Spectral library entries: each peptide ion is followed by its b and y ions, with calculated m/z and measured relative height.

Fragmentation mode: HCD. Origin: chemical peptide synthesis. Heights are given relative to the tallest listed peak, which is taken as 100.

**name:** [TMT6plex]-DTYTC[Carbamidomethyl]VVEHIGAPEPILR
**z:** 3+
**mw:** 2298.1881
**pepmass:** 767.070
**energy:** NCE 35
peak,m/z,abundance,Ion
1,175.119,15,y1
2,288.203,2,y2
3,345.197,5,b1
4,446.245,3,b2
5,498.340,28,y4
6,551.822,8,y10²⁺
7,609.308,10,b3
8,616.343,2,y11²⁺
9,667.816,41,b9²⁺
10,710.356,17,b4
11,752.869,16,b11²⁺
12,788.387,10,b12²⁺
13,795.472,11,y7
14,852.494,100,y8
15,870.386,31,b5
16,901.435,4,b14²⁺
17,965.578,40,y9
18,969.455,37,b6
19,1006.503,2,b16²⁺
20,1068.523,24,b7
21,1102.637,16,y10
22,1197.566,43,b8
23,1231.679,11,y11
24,1330.748,3,y12
//

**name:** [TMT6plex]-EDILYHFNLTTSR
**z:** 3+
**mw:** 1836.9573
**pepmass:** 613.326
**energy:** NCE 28
peak,m/z,abundance,Ion
1,175.119,19,y1
2,464.246,20,y4
3,474.240,35,b2
4,488.254,64,y8²⁺
5,500.769,100,b6²⁺
6,574.303,38,b7²⁺
7,577.330,25,y5
8,587.324,24,b3
9,631.324,46,b8²⁺
10,682.870,23,y11²⁺
11,687.866,19,b9²⁺
12,691.373,68,y6
13,700.408,69,b4
14,838.442,90,y7
15,863.471,76,b5
16,975.501,15,y8
//

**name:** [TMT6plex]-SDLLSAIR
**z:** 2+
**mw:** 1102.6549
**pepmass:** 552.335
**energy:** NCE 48
peak,m/z,abundance,Ion
1,175.119,66,y1
2,288.203,7,y2
3,317.202,21,b1
4,359.240,5,y3
5,432.229,100,b2
6,446.272,6,y4
7,545.313,44,b3
8,559.356,7,y5
9,658.397,14,b4
10,672.440,57,y6
11,745.429,14,b5
12,787.467,12,y7
13,816.466,5,b6
//